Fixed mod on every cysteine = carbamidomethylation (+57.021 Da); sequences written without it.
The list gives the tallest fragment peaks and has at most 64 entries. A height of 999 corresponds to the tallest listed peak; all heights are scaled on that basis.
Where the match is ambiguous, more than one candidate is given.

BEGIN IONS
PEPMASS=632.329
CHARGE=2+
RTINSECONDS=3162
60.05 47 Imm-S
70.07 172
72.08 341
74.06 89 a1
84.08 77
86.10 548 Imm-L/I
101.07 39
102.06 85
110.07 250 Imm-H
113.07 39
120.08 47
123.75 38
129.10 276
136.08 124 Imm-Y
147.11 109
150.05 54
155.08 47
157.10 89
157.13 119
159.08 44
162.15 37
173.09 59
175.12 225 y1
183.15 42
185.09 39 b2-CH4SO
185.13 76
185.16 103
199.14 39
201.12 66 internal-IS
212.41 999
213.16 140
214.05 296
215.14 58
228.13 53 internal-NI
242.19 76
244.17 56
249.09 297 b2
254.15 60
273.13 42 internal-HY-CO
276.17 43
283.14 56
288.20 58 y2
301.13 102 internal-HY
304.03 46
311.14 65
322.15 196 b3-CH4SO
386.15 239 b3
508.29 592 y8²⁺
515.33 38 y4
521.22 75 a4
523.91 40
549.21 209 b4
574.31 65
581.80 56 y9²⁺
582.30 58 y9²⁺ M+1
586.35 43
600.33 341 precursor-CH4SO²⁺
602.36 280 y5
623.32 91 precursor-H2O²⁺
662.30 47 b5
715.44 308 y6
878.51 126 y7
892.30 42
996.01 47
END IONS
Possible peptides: {"TM(ox)HYISNILR": "99%"}
Modified residues: oxidation on M2; Molecular formula: C55H90N16O16S; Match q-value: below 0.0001; Protein match: Glycogen debranching enzyme (CNAG_04879, J9VS96); Protein positions: 1532-1541; Organism: Cryptococcus neoformans; Observed mass: 1262.643 Da

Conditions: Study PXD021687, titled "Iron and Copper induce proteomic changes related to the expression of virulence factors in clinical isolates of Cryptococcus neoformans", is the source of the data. Source organism: Cryptococcus neoformans VNI. Conditions of this sample: strain: clinical isolate 2807 (VNI); material: cytoplasmic protein extract of yeast cells; medium: minimal medium. Proteolytic enzyme: trypsin. Instrument for these spectra: Q Exactive HF.